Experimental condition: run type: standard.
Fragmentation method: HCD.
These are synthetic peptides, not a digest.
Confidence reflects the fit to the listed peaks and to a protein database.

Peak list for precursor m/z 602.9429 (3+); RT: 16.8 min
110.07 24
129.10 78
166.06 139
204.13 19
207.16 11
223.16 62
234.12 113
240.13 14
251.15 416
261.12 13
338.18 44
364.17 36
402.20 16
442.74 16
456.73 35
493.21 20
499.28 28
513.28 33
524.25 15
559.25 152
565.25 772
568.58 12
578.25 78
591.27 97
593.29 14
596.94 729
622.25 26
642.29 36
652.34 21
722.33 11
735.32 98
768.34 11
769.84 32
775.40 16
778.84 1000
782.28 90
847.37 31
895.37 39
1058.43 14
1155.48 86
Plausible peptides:
* IHSGEKPYIC(cam)EEC(cam)GK, probability 99%
Modifications: carbamidomethylation on C10 and carbamidomethylation on C13
Molecular formula: C76H119N21O26S2
Precursor mass error: -0.4 ppm
Explained intensity: 86%
Observed mass: 1805.807 Da
Order not shown by the fragments: G4-E5, G14-K15
Fragment ions:
ion	m/z
y2	204.13
y3	364.17
y4	493.21
y5	622.25
y6	782.28
y7	895.37
y8	1058.43
y9	1155.48
y9++	578.25
y10++	642.29
y12++	735.32
y13++	778.84
y14++	847.37
y14+++	565.25
b2	251.15
b3	338.18
b5	524.25
b6	652.34
b8++	456.73
b9++	513.28
b10++	593.29
b12++	722.33
y1-H2O	129.10
y13-H2O++	769.84
a2	223.16
parent-H2O+++	596.94
int PY	261.12
int SGEK	402.20
Imm-H	110.07